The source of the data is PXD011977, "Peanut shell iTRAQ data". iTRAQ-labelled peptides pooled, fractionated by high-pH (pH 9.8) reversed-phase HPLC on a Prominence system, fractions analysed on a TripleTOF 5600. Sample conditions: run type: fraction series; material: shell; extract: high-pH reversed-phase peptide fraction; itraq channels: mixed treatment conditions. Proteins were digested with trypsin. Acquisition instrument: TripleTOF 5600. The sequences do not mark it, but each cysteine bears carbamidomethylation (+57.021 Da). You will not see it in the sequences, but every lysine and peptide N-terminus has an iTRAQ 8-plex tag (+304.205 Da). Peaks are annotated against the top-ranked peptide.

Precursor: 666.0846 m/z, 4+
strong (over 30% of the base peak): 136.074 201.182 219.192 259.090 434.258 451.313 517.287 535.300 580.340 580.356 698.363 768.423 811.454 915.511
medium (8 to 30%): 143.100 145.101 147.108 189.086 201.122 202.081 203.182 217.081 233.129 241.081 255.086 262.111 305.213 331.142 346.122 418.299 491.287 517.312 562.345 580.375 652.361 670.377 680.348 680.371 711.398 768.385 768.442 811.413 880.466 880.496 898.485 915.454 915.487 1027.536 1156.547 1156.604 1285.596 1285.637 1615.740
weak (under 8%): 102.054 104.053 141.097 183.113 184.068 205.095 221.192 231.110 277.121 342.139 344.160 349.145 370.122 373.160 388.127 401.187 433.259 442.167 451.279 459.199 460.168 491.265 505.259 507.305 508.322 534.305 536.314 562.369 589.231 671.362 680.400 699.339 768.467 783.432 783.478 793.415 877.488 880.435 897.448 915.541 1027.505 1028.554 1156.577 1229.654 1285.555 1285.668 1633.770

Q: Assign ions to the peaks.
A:
451.313,y1 +K
580.356,y2 +E
711.398,y3 +M
768.423,y4 +G
915.487,y5 +F
1229.654,y8 +NSI
434.258,b1 +E
535.300,b2 +T
698.363,b3 +Y
811.454,b4 +L
898.485,b5 +S
1027.536,b6 +E
1156.577,b7 +E
1285.596,b8 +E
1633.770,b11 +FNS
562.345,y2-H2O
517.287,b2-H2O
680.348,b3-H2O
880.466,b5-H2O
1615.740,b11-H2O
507.305,a2
670.377,a3
183.113,int. LS-H2O
189.086,int. SE-CO
201.122,int. LS
202.081,int. NS
205.095,int. FG
217.081,int. SE
346.122,int. SEE
102.054,imm. E
104.053,imm. M
136.074,imm. Y
305.213,cleaved tag

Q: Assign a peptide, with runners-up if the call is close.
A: ETYLSEEEFNSIFGMEK, probability 0.99

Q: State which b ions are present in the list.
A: b1, b2, b3, b4, b5, b6, b7, b8 and b11.

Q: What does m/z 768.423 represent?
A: You are looking at y4 at m/z 768.423, which corresponds to the last 4 residues (GMEK), charge 1+.